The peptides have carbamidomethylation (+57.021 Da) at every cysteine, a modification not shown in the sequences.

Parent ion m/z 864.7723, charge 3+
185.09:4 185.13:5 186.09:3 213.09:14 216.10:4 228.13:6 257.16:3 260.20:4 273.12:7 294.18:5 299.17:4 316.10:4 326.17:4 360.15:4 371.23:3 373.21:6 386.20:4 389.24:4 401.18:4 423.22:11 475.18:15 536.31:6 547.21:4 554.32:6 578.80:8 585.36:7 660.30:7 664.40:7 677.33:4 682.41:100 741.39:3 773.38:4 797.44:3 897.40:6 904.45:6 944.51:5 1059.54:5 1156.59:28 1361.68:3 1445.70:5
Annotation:
y2 +LK: 260.20
y3 +E: 389.24
y5 +PV: 585.36
y6 +P: 682.41
y7 +D: 797.44
y8 +F: 944.51
y9 +D: 1059.54
y10 +P: 1156.59
y10++: 578.80
b2 +IA: 185.13
b3 +N: 299.17
b4 +S: 386.20
b7 +YGA: 677.33
b9 +IN: 904.45
y3-H2O: 371.23
y6-H2O: 664.40
b7-NH3: 660.30
b8-NH3: 773.38
int. PD-CO: 185.09
int. AN: 186.09
int. PD: 213.09
int. SQ: 216.10
int. IN: 228.13
int. ANS: 273.12
int. PPV: 294.18
int. PVE: 326.17
int. FPD: 360.15
int. PPVE: 423.22
int. PDFD: 475.18
int. PPVEL: 536.31
Candidate peptides:
  IANSYGAINLSQGFPDFDPPVELK, probability 0.99
Modifications: none | Chemical formula: C119H178N28O37 | Calculated monoisotopic mass: 2591.2908 Da | Share of listed intensity explained: 87% | Cleavages seen: 13 of 23 | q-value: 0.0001 | Source protein: Aminotransferase (Cthe_2793, A3DJ63) | Position in protein: 22-45 | Observed mass: 2591.295 Da | Residues the ladder does not order: I1-A2, Y5-A7, I8-N9, L10-F14, P20-V21, L23-K24

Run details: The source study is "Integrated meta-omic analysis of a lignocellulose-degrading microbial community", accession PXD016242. Experimental condition: organism: SEM1b microbial consortium (Ruminiclostridium thermocellum, Coprothermobacter proteolyticus, Methanothermobacter thermautotrophicus and others); material: cells from culture; medium: spruce cellulose medium; time: 13 h. The proteins were cleaved with trypsin. Measured on Q Exactive (HCD).